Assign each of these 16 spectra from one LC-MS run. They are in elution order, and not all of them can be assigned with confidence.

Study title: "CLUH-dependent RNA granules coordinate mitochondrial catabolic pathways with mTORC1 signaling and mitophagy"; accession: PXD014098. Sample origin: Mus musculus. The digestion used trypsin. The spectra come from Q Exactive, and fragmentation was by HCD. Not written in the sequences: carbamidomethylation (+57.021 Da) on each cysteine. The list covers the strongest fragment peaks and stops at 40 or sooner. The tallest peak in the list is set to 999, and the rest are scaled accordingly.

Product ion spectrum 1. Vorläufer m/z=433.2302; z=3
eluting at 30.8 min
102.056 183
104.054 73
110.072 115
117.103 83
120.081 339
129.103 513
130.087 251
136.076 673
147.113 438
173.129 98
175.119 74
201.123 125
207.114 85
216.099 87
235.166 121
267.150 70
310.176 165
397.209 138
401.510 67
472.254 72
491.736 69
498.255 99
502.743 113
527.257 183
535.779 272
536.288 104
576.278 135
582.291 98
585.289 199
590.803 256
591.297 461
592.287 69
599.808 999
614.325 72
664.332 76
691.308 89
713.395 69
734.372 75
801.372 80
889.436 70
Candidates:
#1 VQRLSESTSYK (prob. 0.99)
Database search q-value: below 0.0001
Peak labels: y10 2+ = 599.808, imm. Y = 136.076, y1-H2O = 129.103, y10-NH3 2+ = 591.297, y1 = 147.113, y9 2+ = 535.779, y10-H2O 2+ = 590.803, y1-NH3 = 130.087, y5 = 585.289, imm. E = 102.056, y2 = 310.176, y3 = 397.209, int(LS) = 201.123, y4 = 498.255, int(LS-CO) = 173.129, b6 = 713.395

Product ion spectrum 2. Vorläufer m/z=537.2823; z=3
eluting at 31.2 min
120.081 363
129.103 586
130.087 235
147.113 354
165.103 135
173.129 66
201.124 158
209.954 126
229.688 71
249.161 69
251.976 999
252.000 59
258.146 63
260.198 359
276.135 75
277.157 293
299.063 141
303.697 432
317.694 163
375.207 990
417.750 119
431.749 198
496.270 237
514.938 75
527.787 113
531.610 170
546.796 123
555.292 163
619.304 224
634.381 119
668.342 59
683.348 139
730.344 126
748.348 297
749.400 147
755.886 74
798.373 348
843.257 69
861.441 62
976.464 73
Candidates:
#1 VQRLHDIETENQK (prob. 0.99)
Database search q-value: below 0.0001
Peak labels: b6 2+ = 375.207, y1-H2O = 129.103, y1 = 147.113, y6 = 748.348, b8 2+ = 496.270, y1-NH3 = 130.087, y5 = 619.304, b7 2+ = 431.749, p-NH3 3+ = 531.610, b5 2+ = 317.694, b6 = 749.400, y11-NH3 2+ = 683.348, y6-H2O = 730.344, b9 2+ = 546.796, b5 = 634.381, y12 2+ = 755.886, y8 = 976.464, b4 2+ = 249.161, y2-NH3 = 258.146, y7 = 861.441, b11 2+ = 668.342

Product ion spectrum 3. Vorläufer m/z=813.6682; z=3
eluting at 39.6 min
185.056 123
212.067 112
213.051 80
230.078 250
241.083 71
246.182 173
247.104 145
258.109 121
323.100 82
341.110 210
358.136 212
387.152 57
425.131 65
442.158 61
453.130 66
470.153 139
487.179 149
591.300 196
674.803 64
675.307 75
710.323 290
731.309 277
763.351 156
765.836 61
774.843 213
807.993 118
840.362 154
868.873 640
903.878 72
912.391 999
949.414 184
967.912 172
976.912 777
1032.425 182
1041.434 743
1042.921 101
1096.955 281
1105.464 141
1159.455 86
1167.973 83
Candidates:
#1 DNQEESGMEARNEGEGDSEEVK (prob. 0.99)
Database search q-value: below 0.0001
Peak labels: y17 2+ = 912.391, y18 2+ = 976.912, y19 2+ = 1041.434, y16 2+ = 868.873, y13 2+ = 710.323, y20-NH3 2+ = 1096.955, b2 = 230.078, y14 2+ = 774.843, b3 = 358.136, b3-NH3 = 341.110, y5 = 591.300, y9 = 949.414, y19-H2O 2+ = 1032.425, y2 = 246.182, y18-H2O 2+ = 967.912, y7 = 763.351, y15 2+ = 840.362, b4 = 487.179, y20 2+ = 1105.464, b4-NH3 = 470.153, int(QE) = 258.109, p-NH3 3+ = 807.993, b2-H2O = 212.067, b2-NH3 = 213.051, y12 2+ iso1 = 675.307, y17-NH3 2+ = 903.878, y12 2+ = 674.803, y14-H2O 2+ = 765.836, int(QEE) = 387.152

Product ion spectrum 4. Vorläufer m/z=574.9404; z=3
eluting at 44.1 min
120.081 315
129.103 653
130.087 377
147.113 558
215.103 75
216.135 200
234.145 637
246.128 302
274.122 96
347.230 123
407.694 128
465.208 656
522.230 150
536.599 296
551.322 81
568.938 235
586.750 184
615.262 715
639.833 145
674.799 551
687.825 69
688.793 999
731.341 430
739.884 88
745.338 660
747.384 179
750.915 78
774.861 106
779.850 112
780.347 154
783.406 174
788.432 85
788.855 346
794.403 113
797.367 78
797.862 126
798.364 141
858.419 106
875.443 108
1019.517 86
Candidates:
#1 DRREAGEDNEGFLSK (prob. 0.99)
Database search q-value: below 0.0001
Peak labels: b12 2+ = 688.793, b11 2+ = 615.262, b13 2+ = 745.338, b8 2+ = 465.208, y1-H2O = 129.103, y2 = 234.145, y1 = 147.113, y1-NH3 = 130.087, b14 2+ = 788.855, imm. F = 120.081, y14 3+ = 536.599, p-H2O 3+ = 568.938, y2-H2O = 216.135, b10 2+ = 586.750, b14-NH3 2+ = 780.347, b9 2+ = 522.230, b7 2+ = 407.694, y3 = 347.230, y7 = 794.403, b14-H2O 2+ = 779.850, y5 = 551.322

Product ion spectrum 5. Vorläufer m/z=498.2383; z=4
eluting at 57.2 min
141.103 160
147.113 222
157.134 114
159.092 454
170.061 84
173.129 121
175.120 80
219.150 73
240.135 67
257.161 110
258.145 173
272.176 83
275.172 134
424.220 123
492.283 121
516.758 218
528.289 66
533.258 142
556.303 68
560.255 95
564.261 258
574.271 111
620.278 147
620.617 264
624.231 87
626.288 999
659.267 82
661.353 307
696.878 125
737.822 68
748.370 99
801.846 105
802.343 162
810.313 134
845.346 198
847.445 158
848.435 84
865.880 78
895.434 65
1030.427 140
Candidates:
#1 LWREEEDGQWKEEQK (prob. 0.99)
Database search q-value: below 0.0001
Peak labels: y14 3+ = 626.288, imm. W = 159.092, y5 = 661.353, y13 3+ = 564.261, y1 = 147.113, y8 2+ = 516.758, y2-NH3 = 258.145, y4 = 533.258, y2 = 275.172, y6 2+ = 424.220, y9 2+ = 574.271, y2-H2O = 257.161, a2 = 272.176

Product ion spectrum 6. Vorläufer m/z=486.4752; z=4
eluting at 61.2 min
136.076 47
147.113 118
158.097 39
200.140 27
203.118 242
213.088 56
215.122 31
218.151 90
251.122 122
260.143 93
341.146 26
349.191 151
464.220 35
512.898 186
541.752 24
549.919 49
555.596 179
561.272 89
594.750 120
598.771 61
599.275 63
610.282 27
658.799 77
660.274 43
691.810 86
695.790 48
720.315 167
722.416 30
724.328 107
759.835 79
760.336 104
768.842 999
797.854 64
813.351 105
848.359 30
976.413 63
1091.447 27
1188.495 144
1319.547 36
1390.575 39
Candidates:
#1 FMKPGGENSRDYPDMAK (prob. 0.99)
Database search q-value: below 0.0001
Peak labels: y14 2+ = 768.842, y14 3+ = 512.898, y15 3+ = 555.596, y13 2+ = 720.315, y3 = 349.191, a2 = 251.122, y1 = 147.113, y6 = 724.328, y14-NH3 2+ = 760.336, int(MK) = 260.143, y2 = 218.151, y5 = 561.272, b12 2+ = 691.810, y14-H2O 2+ = 759.835, b14 2+ = 797.854, y16 3+ = 599.275, y10 2+ = 598.771, int(PD) = 213.088, imm. Y = 136.076, y4 = 464.220, b11 2+ = 610.282, y2-H2O = 200.140, int(PGGE) = 341.146, y9 2+ = 541.752

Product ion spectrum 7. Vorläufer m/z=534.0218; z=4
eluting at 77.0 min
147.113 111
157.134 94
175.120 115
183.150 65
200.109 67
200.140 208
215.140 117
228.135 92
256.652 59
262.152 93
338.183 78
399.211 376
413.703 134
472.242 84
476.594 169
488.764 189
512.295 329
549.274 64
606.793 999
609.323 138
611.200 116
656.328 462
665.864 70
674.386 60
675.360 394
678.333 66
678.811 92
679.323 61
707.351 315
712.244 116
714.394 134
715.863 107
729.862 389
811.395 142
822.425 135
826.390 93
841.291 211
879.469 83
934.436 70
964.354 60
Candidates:
#1 AGVSVPHDSPHQVFNVTWR (prob. 0.90)
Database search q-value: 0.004
Peak labels: b12 2+ = 606.793, b13 2+ = 656.328, y5 = 675.360, b14 2+ = 729.862, a3 = 200.140, y6 = 822.425, y1 = 175.120, b3 = 228.135, y5 2+ = 338.183

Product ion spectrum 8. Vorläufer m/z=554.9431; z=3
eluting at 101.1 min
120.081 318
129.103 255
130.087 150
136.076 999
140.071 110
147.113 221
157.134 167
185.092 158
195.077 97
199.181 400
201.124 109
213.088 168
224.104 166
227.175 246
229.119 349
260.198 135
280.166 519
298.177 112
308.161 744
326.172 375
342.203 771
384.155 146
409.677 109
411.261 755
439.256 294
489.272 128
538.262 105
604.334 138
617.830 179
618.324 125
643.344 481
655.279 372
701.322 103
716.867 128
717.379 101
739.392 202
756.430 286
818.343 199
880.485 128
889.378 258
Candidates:
#1 ETGDRNYAIGYYLK (prob. 0.90)
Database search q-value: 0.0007
Peak labels: imm. Y = 136.076, y5 = 643.344, b6-H2O = 655.279, y6 = 756.430, b8-H2O = 889.378, y1-H2O = 129.103, y1 = 147.113, b7-H2O = 818.343, b2-H2O = 213.088, y1-NH3 = 130.087, int(GYY) = 384.155, y2 = 260.198, y12 2+ = 716.867, b7-H2O 2+ = 409.677

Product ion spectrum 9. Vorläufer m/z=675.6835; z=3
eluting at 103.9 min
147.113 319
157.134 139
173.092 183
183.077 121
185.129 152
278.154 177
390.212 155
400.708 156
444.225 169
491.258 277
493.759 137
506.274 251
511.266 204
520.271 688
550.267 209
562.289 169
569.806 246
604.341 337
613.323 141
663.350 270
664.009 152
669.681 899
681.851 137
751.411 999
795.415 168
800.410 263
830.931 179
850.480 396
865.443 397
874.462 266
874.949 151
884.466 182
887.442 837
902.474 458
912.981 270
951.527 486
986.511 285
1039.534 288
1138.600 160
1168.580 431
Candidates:
#1 EAGVERFIHVSHLNASMK (prob. 0.99)
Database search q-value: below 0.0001
Peak labels: p-H2O 3+ = 669.681, y8 = 887.442, b9 2+ = 520.271, b8 = 902.474, b16-H2O 2+ = 865.443, y1 = 147.113, b9 = 1039.534, y9 = 986.511, y6 = 663.350, y16 2+ = 912.981, y7 = 800.410, b10 2+ = 569.806, y5 = 550.267, b9-H2O 2+ = 511.266, a2 = 173.092, y15 2+ = 884.466, b15 2+ = 830.931, y2 = 278.154, y8 2+ = 444.225, y10 2+ = 562.289, b14 2+ = 795.415, b10 = 1138.600, y7 2+ = 400.708, b11 2+ = 613.323, b12 2+ = 681.851, y9 2+ = 493.759, b2-H2O = 183.077

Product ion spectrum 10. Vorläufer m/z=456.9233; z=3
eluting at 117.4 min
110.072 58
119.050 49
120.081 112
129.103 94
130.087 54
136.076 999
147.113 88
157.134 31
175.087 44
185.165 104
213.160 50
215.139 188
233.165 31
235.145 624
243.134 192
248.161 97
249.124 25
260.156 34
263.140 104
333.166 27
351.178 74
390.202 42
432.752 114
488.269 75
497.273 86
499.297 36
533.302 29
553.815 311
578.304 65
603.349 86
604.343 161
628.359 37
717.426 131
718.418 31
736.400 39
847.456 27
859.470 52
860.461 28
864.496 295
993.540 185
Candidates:
#1 YVIEFIARETK (prob. 0.99)
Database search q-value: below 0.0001
Peak labels: imm. Y = 136.076, a2 = 235.145, y9 2+ = 553.815, y7 = 864.496, int(IE) = 243.134, int(IE-CO) = 215.139, y8 = 993.540, y5 = 604.343, y6 = 717.426, y7 2+ = 432.752, imm. F = 120.081, int(VI-CO) = 185.165, b2 = 263.140, y2 = 248.161, y1-H2O = 129.103, y1 = 147.113, y10 2+ = 603.349, y8 2+ = 497.273, b8-NH3 2+ = 488.269, y1-NH3 = 130.087, int(VI) = 213.160, int(IEF) = 390.202, y4 = 533.302

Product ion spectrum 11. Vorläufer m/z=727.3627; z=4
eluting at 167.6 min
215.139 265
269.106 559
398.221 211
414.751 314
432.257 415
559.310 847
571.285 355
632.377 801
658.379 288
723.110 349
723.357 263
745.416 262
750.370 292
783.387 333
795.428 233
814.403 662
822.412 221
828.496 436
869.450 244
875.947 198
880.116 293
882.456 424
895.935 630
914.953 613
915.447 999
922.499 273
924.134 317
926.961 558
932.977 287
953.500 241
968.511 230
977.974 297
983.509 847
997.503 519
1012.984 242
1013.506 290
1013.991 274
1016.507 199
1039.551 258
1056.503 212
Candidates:
#1 HMNSAGVLAALRNYEYYASHVPESVK (prob. 0.90)
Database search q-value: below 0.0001
Peak labels: y5 = 559.310, b15 2+ = 814.403, b16 2+ = 895.935, b2 = 269.106, y8 = 882.456, p-NH3 4+ = 723.110, b21 3+ = 783.387, y16 2+ = 977.974, y24 3+ = 880.116, b20 3+ = 750.370, y17 2+ = 1013.506, y6 = 658.379, p-NH3 4+ iso1 = 723.357, b18 2+ = 1012.984, y9 = 953.500, y7 = 795.428, b19 2+ = 1056.503, y7 2+ = 398.221

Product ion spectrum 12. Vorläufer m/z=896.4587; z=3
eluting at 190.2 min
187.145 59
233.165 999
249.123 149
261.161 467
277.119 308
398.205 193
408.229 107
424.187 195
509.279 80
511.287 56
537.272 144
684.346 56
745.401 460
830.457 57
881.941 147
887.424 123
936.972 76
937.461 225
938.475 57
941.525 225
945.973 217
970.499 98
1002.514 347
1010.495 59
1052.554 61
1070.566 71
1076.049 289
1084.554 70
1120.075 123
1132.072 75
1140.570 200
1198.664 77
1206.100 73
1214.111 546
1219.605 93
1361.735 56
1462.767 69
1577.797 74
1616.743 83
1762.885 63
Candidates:
#1 FIFEFIQNADTYKEPVPHLHEL (prob. 0.99)
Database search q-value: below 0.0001
Peak labels: a2 = 233.165, b20 2+ = 1214.111, b2 = 261.161, y6 = 745.401, y17 2+ = 1002.514, int(FE) = 277.119, y18 2+ = 1076.049, y8 = 941.525, y16-NH3 2+ = 937.461, y16 2+ = 945.973, y19 2+ = 1140.570, int(FEF) = 424.187, y3 = 398.205, int(FE-CO) = 249.123, y15 2+ = 881.941, b4 = 537.272, b3 = 408.229, a4 = 509.279, y10 = 1198.664, y16-H2O 2+ = 936.972, y19-NH3 2+ = 1132.072, y13 = 1577.797, y9 = 1070.566, y12 = 1462.767, y15 = 1762.885, y9-H2O = 1052.554, y11 = 1361.735, y4 = 511.287, b5 = 684.346

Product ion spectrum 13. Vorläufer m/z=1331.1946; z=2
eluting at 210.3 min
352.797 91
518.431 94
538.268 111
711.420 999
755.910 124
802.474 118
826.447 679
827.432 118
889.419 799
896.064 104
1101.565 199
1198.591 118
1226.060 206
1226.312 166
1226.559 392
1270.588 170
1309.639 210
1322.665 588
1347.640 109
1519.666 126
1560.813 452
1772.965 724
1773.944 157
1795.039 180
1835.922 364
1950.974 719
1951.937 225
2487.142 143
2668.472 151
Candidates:
#1 FRENVQDVLPTLPNPDDYFLLR (prob. 0.60)
Peak labels: y5 = 711.420, b7 = 889.419, y15 = 1772.965, b17 = 1950.974, y6 = 826.447, p-NH3 2+ = 1322.665, y13 = 1560.813, b16 = 1835.922, b9 = 1101.565

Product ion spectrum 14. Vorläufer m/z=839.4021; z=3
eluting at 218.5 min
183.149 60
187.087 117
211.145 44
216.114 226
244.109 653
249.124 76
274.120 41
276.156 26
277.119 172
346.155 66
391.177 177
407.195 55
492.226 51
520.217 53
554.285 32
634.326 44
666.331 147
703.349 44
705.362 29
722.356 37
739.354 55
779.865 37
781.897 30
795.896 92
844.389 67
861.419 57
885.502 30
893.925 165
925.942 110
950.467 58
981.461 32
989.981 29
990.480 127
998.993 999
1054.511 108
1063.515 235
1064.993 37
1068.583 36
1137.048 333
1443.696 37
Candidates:
#1 GWFEPIVEDMHRQWANLMEK (prob. 0.99)
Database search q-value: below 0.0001
Peak labels: y16 2+ = 998.993, b2 = 244.109, y18 2+ = 1137.048, y17 2+ = 1063.515, a2 = 216.114, b3 = 391.177, int(FE) = 277.119, y14 2+ = 893.925, y16-NH3 2+ = 990.480, y17-H2O 2+ = 1054.511, int(FE-CO) = 249.124, y13 2+ = 844.389, int(PI-CO) = 183.149, y15 2+ = 950.467, y3 = 407.195, b4 = 520.217, a4 = 492.226, int(PI) = 211.145, y5 = 634.326, y11 2+ = 722.356, y12 2+ = 779.865, y11 = 1443.696, int(PIVED) = 554.285, y16-H2O 2+ = 989.981, y6 = 705.362, y2 = 276.156

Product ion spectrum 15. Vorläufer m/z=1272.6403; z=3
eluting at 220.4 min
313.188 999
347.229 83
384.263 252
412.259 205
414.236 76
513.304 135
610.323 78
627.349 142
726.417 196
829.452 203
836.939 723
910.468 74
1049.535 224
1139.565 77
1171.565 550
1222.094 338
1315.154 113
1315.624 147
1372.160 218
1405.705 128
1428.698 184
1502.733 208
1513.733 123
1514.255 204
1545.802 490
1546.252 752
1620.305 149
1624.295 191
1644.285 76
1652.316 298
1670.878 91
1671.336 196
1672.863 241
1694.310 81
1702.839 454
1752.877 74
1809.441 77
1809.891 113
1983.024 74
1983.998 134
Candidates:
#1 VVNVTGGVSFLNSVTPM[Oxidation]DYFPGLNLEGYPNRDSIK (prob. 0.99)
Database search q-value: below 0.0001
Peak labels: b3 = 313.188, y15 2+ = 836.939, y20 2+ = 1171.565, y31 2+ = 1702.839, y21 2+ = 1222.094, y30 2+ = 1652.316, a4 = 384.263, y15 = 1672.863, y9 = 1049.535, y24 2+ = 1372.160, b4 = 412.259, y7 = 829.452, b8 = 726.417, y25 2+ = 1428.698, y30-CH4SO 2+ = 1620.305, b7 = 627.349, b5 = 513.304, y12 = 1405.705, y23 2+ = 1315.154, y3 = 347.229, y31-NH3 2+ = 1694.310, b7-NH3 = 610.323, y20-CH4SO 2+ = 1139.565, int(VNVT) = 414.236, y16 2+ = 910.468, y17 = 1983.024

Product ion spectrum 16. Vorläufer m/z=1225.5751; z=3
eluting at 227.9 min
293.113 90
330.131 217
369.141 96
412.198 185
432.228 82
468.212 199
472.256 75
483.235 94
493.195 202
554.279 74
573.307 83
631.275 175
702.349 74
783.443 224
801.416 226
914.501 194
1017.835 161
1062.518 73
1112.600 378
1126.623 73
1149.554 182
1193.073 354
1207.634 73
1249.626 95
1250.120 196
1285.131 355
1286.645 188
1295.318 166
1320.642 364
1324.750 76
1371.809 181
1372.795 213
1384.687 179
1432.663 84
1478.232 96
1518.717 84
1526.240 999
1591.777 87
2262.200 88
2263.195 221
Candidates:
#1 EAEYMPWQAALSSLNYFTLMFDRSEVYGPMK (prob. 0.90)
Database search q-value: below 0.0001
Peak labels: y26 2+ = 1526.240, y23 2+ = 1320.642, y22 2+ = 1285.131, y20 2+ = 1193.073, b3 = 330.131, b4 = 493.195, y21 2+ iso1 = 1250.120, y7 2+ = 412.198, y19 2+ = 1149.554, y24 2+ = 1384.687, y21 2+ = 1249.626, int(PWQA) = 483.235, int(EY) = 293.113, y27 2+ = 1591.777, y4 = 432.228, int(RSEV) = 472.256